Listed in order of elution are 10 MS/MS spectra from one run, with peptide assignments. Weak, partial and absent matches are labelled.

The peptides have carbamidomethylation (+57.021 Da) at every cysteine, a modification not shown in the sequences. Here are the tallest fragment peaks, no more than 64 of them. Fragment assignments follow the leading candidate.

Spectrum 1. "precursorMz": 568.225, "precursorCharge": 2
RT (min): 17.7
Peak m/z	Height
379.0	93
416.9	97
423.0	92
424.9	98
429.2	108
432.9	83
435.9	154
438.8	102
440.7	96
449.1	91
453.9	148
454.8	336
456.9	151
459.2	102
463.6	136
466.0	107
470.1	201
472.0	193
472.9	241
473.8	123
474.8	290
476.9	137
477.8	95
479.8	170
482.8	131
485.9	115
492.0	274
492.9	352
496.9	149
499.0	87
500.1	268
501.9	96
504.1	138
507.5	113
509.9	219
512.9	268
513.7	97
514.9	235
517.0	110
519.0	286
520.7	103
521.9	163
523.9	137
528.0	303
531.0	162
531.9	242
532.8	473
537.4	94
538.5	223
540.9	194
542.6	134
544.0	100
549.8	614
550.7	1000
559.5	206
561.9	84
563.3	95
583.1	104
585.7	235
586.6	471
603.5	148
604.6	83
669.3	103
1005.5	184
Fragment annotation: none made
Proposed sequence: no confident match

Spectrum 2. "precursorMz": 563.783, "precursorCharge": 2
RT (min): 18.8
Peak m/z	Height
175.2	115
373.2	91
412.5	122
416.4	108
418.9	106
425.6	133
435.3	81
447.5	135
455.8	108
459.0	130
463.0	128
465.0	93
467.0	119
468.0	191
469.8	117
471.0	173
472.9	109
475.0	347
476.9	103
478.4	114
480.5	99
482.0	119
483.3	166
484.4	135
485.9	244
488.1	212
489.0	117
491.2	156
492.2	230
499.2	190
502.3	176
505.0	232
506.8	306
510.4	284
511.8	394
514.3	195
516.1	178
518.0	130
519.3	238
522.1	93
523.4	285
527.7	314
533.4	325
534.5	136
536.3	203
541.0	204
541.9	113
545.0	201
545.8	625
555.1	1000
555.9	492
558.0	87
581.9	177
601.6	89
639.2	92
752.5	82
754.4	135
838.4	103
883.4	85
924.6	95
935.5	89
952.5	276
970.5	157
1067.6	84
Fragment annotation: 175.2 is y1; 373.2 is b3; 485.9 is y8++; 488.1 is y4; 492.2 is b4-H2O; 510.4 is b4; 555.1 is precursor-H2O++; 639.2 is b5; 752.5 is b6; 754.4 is y6; 883.4 is y7; 935.5 is b8-NH3; 952.5 is b8; 970.5 is y8
Proposed sequence: RSEHELAER
Probability: 0.98
Modifications: none; Molecular formula: C45H75N17O17

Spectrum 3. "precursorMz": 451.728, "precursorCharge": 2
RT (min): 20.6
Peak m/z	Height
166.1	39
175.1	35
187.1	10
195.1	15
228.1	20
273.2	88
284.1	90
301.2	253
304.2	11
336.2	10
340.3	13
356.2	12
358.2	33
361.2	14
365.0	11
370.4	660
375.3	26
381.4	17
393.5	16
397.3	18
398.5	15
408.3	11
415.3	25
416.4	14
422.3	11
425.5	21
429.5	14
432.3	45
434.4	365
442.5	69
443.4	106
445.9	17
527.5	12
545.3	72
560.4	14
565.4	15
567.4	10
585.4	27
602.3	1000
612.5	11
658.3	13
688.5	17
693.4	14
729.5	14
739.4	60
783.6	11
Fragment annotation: 175.1 is y1; 273.2 is a2; 284.1 is b2-NH3; 301.2 is b2; 358.2 is b3; 370.4 is y6++; 415.3 is y3-NH3; 432.3 is y3; 545.3 is y4; 585.4 is y5-NH3; 602.3 is y5; 739.4 is y6
Proposed sequence: YHGLQER
Probability: 0.90
Modifications: none; Molecular formula: C39H59N13O12

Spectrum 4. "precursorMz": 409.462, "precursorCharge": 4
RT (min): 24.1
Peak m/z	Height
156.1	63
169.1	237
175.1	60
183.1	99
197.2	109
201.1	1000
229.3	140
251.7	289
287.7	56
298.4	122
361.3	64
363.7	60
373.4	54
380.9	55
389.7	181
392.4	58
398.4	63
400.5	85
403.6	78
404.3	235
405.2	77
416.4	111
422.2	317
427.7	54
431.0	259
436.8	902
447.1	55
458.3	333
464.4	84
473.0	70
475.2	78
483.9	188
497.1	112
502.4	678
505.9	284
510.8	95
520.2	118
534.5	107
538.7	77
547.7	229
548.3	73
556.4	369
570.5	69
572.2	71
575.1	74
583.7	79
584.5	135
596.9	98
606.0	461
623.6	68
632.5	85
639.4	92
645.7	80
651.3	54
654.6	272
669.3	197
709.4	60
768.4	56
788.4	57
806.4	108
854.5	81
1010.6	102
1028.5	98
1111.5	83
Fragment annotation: none made
Proposed sequence: none found

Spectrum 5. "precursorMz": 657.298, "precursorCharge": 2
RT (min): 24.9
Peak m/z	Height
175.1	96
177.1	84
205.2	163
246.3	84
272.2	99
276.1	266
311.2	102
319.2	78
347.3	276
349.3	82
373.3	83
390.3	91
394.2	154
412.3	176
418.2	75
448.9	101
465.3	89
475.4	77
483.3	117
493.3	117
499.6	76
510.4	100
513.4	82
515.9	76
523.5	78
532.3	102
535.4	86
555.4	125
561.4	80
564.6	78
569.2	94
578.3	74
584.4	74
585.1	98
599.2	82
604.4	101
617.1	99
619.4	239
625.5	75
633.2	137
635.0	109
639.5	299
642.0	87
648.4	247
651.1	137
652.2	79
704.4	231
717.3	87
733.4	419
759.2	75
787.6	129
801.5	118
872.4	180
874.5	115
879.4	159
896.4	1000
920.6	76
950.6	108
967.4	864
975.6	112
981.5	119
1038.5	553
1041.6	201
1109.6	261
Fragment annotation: 175.1 is y1; 177.1 is a2; 205.2 is b2; 272.2 is y2-H2O; 276.1 is b3; 319.2 is a4; 347.3 is b4; 390.3 is a5; 448.9 is y7++; 475.4 is y8-H2O++; 532.3 is y4; 555.4 is y10++; 619.4 is y5; 648.4 is precursor-H2O++; 733.4 is y6; 879.4 is b9-NH3 or y7-NH3; 896.4 is y7; 967.4 is y8; 1038.5 is y9; 1109.6 is y10
Proposed sequence: GFAAAYNSNQDR
Probability: 0.99
Modifications: none; Molecular formula: C55H80N18O20

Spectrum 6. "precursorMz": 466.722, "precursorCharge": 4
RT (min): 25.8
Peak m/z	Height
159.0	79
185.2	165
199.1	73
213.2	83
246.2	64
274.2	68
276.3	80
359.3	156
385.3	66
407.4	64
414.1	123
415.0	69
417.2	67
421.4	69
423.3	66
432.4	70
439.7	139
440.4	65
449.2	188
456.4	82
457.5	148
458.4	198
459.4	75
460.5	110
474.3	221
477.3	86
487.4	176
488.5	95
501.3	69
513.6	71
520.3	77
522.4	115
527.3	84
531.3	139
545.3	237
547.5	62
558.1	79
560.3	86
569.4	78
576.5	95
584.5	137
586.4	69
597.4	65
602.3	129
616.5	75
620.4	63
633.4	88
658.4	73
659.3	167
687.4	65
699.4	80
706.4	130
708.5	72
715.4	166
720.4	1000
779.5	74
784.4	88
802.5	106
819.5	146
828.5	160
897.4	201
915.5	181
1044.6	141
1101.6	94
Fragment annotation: none made
Proposed sequence: none found

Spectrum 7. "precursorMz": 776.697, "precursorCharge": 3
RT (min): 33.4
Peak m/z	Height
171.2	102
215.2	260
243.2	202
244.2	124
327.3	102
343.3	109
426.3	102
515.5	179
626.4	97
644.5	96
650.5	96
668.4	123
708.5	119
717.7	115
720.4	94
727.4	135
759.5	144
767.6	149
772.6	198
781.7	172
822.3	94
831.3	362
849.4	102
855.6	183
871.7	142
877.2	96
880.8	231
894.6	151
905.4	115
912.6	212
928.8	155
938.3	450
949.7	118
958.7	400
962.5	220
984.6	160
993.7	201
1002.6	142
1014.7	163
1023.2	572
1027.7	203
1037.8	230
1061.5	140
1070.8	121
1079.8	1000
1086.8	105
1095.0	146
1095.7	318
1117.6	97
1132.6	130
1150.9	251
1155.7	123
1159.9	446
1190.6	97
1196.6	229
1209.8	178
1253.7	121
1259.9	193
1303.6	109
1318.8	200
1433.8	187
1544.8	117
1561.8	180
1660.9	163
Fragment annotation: none made
Proposed sequence: no peptide assigned

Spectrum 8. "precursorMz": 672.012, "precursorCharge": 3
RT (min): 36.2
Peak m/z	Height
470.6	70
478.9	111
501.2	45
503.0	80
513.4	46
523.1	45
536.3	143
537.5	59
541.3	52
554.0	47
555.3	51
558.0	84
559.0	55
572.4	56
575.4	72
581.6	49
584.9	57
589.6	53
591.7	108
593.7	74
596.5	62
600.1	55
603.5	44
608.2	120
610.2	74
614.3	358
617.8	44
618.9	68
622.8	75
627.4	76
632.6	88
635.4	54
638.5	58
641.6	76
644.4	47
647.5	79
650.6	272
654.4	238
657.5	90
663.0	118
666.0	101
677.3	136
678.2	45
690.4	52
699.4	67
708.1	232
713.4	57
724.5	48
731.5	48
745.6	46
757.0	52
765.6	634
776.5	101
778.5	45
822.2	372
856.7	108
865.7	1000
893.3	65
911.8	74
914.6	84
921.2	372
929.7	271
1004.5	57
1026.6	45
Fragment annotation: 478.9 is y8++; 536.3 is y9++; 650.6 is y11++; 666.0 is precursor-H2O+++; 708.1 is y12++; 765.6 is y13++; 822.2 is y14++; 865.7 is y15++; 929.7 is y16++
Proposed sequence: GVQSLDDIDDIVRNEVAR
Probability: 0.99
Modifications: none; Molecular formula: C83H140N26O32

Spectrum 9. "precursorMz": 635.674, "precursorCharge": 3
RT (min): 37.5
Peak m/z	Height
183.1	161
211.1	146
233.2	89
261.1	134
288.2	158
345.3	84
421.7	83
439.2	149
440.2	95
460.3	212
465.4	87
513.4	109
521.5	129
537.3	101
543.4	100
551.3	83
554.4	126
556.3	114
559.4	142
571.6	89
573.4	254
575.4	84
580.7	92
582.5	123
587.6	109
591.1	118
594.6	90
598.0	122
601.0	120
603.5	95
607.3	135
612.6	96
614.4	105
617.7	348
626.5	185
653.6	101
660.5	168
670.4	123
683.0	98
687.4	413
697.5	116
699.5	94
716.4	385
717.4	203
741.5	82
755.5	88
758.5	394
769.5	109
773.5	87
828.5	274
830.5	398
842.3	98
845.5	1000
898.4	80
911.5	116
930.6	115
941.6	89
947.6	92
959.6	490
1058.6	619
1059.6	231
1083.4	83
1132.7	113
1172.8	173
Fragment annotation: none made
Proposed sequence: no confident match

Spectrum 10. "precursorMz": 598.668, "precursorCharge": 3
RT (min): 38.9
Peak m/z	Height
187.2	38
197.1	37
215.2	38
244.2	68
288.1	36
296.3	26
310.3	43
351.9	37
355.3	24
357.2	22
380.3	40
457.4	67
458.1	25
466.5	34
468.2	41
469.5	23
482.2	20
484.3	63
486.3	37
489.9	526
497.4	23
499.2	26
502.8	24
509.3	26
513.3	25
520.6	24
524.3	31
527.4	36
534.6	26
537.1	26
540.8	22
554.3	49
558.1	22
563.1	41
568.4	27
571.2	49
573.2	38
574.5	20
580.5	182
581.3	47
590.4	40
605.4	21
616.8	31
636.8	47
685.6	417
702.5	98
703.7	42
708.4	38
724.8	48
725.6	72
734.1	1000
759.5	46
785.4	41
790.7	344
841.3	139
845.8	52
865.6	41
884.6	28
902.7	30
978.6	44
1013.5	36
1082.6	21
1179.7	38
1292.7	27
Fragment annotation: 187.2 is a2; 215.2 is b2; 288.1 is y2; 310.3 is b3-H2O; 489.9 is y12+++; 580.5 is y9++; 636.8 is y10++; 685.6 is y11++; 734.1 is y12++; 759.5 is y6; 790.7 is y13++; 841.3 is y14++
Proposed sequence: LTLPPLWVDADRELR
Probability: 0.99
Modifications: none; Molecular formula: C82H132N22O23

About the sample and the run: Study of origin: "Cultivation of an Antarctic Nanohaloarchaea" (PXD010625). Recorded for this sample: run type: fraction series; organism: Candidatus Nanohaloarchaeum antarcticus with Halorubrum lacusprofundi (enrichment co-culture); material: cells (whole cell protein extract); extract: SDS-PAGE gel slice, in-gel trypsin digest; fraction: gel slice 95-175 kDa. Cleavage enzyme: trypsin. Spectra were acquired on Orbitrap Fusion Lumos. Expect fragment mass errors of up to 0.5 m/z.